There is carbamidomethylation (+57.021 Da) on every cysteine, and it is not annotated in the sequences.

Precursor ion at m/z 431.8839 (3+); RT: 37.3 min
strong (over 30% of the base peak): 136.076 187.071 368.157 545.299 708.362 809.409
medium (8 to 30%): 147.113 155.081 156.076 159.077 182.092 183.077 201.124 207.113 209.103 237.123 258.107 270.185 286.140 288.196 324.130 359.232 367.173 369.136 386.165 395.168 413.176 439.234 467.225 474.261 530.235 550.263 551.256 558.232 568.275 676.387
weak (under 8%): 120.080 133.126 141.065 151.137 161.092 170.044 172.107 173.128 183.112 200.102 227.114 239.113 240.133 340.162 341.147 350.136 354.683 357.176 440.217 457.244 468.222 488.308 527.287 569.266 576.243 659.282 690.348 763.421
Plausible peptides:
#1 QAGEVTYADAHK[+4.0251] (high, 99%)
PTMs: a SILAC label on K12; Elemental formula: C55H80[2H]4N16O20; Calculated mass: 1292.6299 Da; Bonds covered: 9 of 11; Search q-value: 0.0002
Fragment matches:
  151.137 y1
  288.196 y2
  359.232 y3
  474.261 y4
  545.299 y5
  708.362 y6
  354.683 y6++
  809.409 y7
  200.102 b2
  386.165 b4
  133.126 y1-H2O
  270.185 y2-H2O
  527.287 y5-H2O
  690.348 y6-H2O
  182.092 b2-H2O
  183.077 b2-NH3
  239.113 b3-H2O
  368.157 b4-H2O
  369.136 b4-NH3
  467.225 b5-H2O
  568.275 b6-H2O
  569.266 b6-NH3
  172.107 a2
  159.077 GE-CO internal
  173.128 VT-CO internal
  183.112 VT-H2O internal
  187.071 GE internal
  201.124 VT internal
  209.103 AH internal
  258.107 AGE internal
  286.140 GEV internal
  324.130 DAH internal
  350.136 YAD internal
  357.176 AGEV internal
  395.168 ADAH internal
  136.076 Y immonium

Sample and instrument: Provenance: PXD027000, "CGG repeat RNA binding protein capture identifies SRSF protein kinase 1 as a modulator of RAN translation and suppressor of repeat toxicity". Sampled organism(s): Homo sapiens. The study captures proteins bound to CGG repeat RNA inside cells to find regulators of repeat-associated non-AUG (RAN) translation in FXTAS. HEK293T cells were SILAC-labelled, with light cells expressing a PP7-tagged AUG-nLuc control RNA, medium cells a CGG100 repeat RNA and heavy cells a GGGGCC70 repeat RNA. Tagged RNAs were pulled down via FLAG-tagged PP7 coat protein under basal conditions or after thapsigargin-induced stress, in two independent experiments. Sample details: strain: HEK293T; material: cells; extract: FLAG pull-down of PP7-tagged RNA. Proteolysis was carried out with trypsin. Mass spectrometer Orbitrap Fusion, fragmentation HCD.